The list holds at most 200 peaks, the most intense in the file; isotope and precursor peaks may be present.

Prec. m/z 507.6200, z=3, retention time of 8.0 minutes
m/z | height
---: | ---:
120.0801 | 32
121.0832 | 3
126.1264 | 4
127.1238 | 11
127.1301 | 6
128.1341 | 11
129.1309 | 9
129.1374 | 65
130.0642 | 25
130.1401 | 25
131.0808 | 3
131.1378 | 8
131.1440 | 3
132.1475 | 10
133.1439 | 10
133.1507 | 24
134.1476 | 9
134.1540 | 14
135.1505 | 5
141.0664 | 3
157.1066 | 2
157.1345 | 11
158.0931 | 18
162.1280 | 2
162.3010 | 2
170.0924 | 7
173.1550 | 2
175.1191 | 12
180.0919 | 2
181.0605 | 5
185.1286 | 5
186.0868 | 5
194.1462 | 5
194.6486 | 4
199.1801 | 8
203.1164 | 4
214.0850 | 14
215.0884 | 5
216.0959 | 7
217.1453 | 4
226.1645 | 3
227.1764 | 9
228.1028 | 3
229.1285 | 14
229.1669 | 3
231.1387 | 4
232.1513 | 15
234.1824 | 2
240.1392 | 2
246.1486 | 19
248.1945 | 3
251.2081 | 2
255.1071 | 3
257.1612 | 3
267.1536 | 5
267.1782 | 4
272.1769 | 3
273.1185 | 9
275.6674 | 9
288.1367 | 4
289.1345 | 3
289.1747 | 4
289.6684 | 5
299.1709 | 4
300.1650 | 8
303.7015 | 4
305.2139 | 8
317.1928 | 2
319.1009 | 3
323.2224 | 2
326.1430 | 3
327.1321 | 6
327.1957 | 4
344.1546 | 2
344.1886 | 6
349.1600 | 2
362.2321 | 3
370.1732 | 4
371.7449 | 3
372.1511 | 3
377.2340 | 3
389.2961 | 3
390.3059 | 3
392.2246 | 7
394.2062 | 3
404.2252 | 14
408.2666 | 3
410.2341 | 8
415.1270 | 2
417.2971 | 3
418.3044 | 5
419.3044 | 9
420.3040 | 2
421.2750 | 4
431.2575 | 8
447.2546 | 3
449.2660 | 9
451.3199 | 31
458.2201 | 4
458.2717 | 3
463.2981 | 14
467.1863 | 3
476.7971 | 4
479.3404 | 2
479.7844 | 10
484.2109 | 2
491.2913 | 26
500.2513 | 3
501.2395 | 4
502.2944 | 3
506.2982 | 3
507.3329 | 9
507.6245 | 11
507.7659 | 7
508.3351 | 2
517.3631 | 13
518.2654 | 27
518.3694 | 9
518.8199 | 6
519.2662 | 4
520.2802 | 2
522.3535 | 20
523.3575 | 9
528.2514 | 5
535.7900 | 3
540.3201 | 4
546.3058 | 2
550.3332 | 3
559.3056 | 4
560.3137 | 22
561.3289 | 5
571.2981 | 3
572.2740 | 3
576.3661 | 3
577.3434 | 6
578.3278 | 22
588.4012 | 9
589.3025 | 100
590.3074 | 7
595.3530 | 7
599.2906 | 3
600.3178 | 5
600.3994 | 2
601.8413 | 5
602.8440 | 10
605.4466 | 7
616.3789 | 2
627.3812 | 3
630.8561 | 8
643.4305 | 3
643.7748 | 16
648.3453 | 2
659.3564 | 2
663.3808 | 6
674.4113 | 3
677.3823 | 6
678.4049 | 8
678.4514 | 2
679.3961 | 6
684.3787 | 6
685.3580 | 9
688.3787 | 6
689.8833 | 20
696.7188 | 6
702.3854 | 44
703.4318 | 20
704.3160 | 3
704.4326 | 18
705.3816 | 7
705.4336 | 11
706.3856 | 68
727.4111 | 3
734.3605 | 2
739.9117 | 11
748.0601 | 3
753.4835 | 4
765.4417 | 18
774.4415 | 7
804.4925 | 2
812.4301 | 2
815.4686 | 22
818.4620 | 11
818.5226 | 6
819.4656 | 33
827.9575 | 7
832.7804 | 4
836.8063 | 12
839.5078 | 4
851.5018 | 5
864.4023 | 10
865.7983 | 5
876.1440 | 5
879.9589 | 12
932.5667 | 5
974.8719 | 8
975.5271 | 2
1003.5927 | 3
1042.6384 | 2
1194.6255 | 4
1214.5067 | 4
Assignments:
mz,ion
175.1191,y1
317.1928,y3
404.2252,y4
518.2654,y5
589.3025,y6
702.3854,y7
815.4686,y8
344.1886,y10³⁺
491.2913,b1
578.3278,b2
706.3856,b3
819.4656,b4
1003.5927,b6
157.1066,y1-H2O
158.0931,y1-NH3
229.1285,y2-NH3
300.1650,y3-NH3
500.2513,y5-H2O
501.2395,y5-NH3
571.2981,y6-H2O
572.2740,y6-NH3
684.3787,y7-H2O
685.3580,y7-NH3
560.3137,b2-H2O
688.3787,b3-H2O
463.2981,a1
550.3332,a2
157.1345,internal LA-CO
185.1286,internal LA
186.0868,internal AN
199.1801,internal LL-CO
216.0959,internal SQ
227.1764,internal LL
255.1071,internal ANS-H2O
273.1185,internal ANS
299.1709,internal LAN
344.1546,internal ANSA
305.2139,intact tag
126.1264,reporter
127.1238,reporter
127.1301,reporter
128.1341,reporter
129.1309,reporter
129.1374,reporter
130.1401,reporter
131.1378,reporter
131.1440,reporter
132.1475,reporter
133.1439,reporter
133.1507,reporter
134.1476,reporter
134.1540,reporter
135.1505,reporter
519.2662,y5 iso1
590.3074,y6 iso1
Candidates: {"(+304.21)-WSQLLANSAAR": "99%"}
PTMs: a TMTpro tag on the N-terminus
Molecular formula: C61[13C]7H110N18[15N]2O19
Mass error: -3.3 ppm
Backbone bonds with an ion: 9 of 10
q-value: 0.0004
Organism: Homo sapiens
Neutral mass: 1519.838 Da

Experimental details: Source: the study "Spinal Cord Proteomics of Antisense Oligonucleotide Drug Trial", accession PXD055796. Organism: Homo sapiens. Sample details: run type: fraction series; material: spinal cord tissue; extract: high-pH reversed-phase peptide fraction; fraction: 23. The proteins had been digested by trypsin. Instrument: Orbitrap Astral, HCD.